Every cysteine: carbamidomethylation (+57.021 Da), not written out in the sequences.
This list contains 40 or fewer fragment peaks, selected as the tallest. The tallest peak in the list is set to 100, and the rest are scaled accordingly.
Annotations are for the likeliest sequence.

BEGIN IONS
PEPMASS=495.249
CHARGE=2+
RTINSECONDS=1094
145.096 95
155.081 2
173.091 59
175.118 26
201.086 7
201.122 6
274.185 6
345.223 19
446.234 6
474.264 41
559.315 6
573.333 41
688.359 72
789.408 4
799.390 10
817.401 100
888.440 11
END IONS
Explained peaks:
175.118	y1+ +R
274.185	y2+ +V
345.223	y3+ +A
474.264	y4+ +E
573.333	y5+ +V
688.359	y6+ +D
817.401	y7+ +E
888.440	y8+ +A
173.091	b2+ +TA
799.390	y7-H2O+
155.081	b2-H2O+
145.096	a2+
201.086	int. AE
First choice: TAEDVEAVR (very likely)
Formula: C40H68N12O17
Calculated mass: 988.4825 Da
Explained intensity: 95%
Bond coverage: 8 of 8
Stretches of unproven order: none

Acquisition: Protein digestion was performed with trypsin. Acquisition instrument: Q Exactive.